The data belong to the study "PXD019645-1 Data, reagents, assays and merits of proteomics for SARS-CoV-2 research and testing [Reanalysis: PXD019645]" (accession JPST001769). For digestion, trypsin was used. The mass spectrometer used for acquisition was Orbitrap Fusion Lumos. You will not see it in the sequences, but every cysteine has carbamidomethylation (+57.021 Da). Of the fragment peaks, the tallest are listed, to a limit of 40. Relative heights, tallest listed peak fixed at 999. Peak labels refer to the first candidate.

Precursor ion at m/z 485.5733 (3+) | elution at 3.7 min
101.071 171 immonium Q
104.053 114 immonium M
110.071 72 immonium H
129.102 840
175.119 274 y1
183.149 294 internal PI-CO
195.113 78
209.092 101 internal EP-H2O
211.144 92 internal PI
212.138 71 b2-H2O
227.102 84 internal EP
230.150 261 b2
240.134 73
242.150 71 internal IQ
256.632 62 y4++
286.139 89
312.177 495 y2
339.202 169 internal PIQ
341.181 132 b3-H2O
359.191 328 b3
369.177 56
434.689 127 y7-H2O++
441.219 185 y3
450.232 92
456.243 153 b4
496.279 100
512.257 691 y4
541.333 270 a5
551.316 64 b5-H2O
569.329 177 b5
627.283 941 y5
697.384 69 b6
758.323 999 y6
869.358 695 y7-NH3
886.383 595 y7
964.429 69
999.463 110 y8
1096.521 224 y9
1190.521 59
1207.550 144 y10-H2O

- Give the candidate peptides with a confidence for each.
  {"TKEPIQMDAEHR": "very strong, 99%"}